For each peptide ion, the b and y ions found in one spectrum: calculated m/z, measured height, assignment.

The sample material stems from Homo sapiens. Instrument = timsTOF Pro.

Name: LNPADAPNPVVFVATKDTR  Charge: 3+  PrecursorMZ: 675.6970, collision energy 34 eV
> 276.167 67 = y2
> 391.194 64 = y3
> 518.793 77 = y9++
> 568.327 86 = y10++
> 691.373 42 = y6
> 722.401 54 = y13++
> 757.920 100 = y14++
> 790.442 49 = y7
> 793.384 44 = b8
> 899.478 74 = y17++
> 937.510 22 = y8
> 1088.573 7 = b11
> 1232.700 20 = y11
> 1629.859 7 = y15

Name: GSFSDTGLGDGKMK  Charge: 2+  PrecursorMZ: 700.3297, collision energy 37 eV
> 278.153 29 = y2
> 292.129 100 = b3
> 379.161 62 = b4
> 463.270 46 = y4
> 494.188 63 = b5
> 578.297 79 = y5
> 635.318 71 = y6
> 652.257 16 = b7
> 748.402 29 = y7
> 765.341 86 = b8
> 805.424 54 = y8
> 906.471 64 = y9
> 1021.498 35 = y10
> 1108.530 48 = y11
> 1122.506 28 = b12

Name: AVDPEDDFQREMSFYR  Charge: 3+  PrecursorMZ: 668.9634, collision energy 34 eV
> 286.140 22 = b3
> 383.193 30 = b4
> 572.283 33 = y4
> 632.301 35 = y9++
> 689.814 23 = y10++
> 703.323 29 = y5
> 747.328 40 = y11++
> 811.849 58 = y12++
> 860.375 100 = y13++
> 917.889 74 = y14++
> 967.423 36 = y15++
> 988.467 28 = y7

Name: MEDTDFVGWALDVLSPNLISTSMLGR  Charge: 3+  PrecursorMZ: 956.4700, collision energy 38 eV
> 232.140 11 = y2
> 261.090 21 = b2
> 345.224 17 = y3
> 376.117 14 = b3
> 476.265 12 = y4
> 477.165 6 = b4
> 489.276 15 = y9++
> 546.297 14 = y10++
> 563.297 13 = y5
> 592.192 22 = b5
> 594.824 82 = y11++
> 638.340 40 = y12++
> 664.345 16 = y6
> 694.882 23 = y13++
> 739.260 37 = b6
> 744.416 18 = y14++
> 751.377 100 = y7
> 801.930 13 = y15++
> 838.329 69 = b7
> 858.472 13 = y16++
> 864.461 28 = y8
> 893.990 14 = y17++
> 895.350 23 = b8
> 977.545 18 = y9
> 987.030 26 = y18++
> 1015.541 23 = y19++
> 1065.075 10 = y20++
> 1081.430 15 = b9
> 1091.588 23 = y10
> 1138.609 9 = y21++
> 1152.467 27 = b10
> 1188.641 29 = y11
> 1265.551 7 = b11
> 1275.673 17 = y12
> 1380.578 12 = b12
> 1388.757 12 = y13
> 1479.646 11 = b13
> 1592.730 13 = b14
> 1602.852 9 = y15
> 1679.762 9 = b15

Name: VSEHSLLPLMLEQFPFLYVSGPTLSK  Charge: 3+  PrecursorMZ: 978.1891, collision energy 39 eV
> 488.777 64 = b9++
> 545.329 28 = y5
> 602.351 55 = y6
> 610.839 93 = b11++
> 654.864 71 = y12++
> 689.383 46 = y7
> 728.398 95 = y13++
> 739.390 100 = b13++
> 766.409 50 = b7
> 812.924 70 = b14++
> 951.515 58 = y9
> 979.011 15 = y17++
> 1107.587 55 = b10
> 1122.592 43 = b19++

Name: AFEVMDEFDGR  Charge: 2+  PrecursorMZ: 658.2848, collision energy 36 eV
> 348.155 63 = b3
> 447.224 41 = b4
> 494.236 44 = y4
> 578.264 84 = b5
> 623.278 100 = y5
> 738.305 59 = y6
> 869.346 84 = y7
> 968.414 90 = y8
> 969.402 93 = b8
> 1097.457 48 = y9

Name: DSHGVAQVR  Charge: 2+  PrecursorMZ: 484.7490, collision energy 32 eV
> 340.125 31 = b3
> 397.147 66 = b4
> 402.246 75 = y3
> 473.283 100 = y4
> 496.215 63 = b5
> 567.252 73 = b6
> 572.352 61 = y5
> 629.373 80 = y6
> 695.311 56 = b7
> 766.432 41 = y7

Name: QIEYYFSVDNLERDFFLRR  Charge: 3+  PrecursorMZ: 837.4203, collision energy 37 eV
> 369.724 95 = y5++
> 505.288 44 = y7++
> 683.373 6 = y10++
> 833.937 100 = y13++
> 844.388 23 = b6
> 989.003 70 = y15++
> 1070.534 55 = y16++
> 1135.055 51 = y17++

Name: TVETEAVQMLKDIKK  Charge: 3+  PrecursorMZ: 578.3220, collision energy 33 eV
> 275.208 40 = y2
> 431.214 61 = b4
> 502.302 71 = y8++
> 503.319 34 = y4
> 587.355 66 = y10++
> 631.414 55 = y5
> 651.876 35 = y11++
> 702.400 86 = y12++
> 744.498 51 = y6
> 766.921 100 = y13++
> 1003.597 32 = y8
> 1102.665 42 = y9
> 1173.702 49 = y10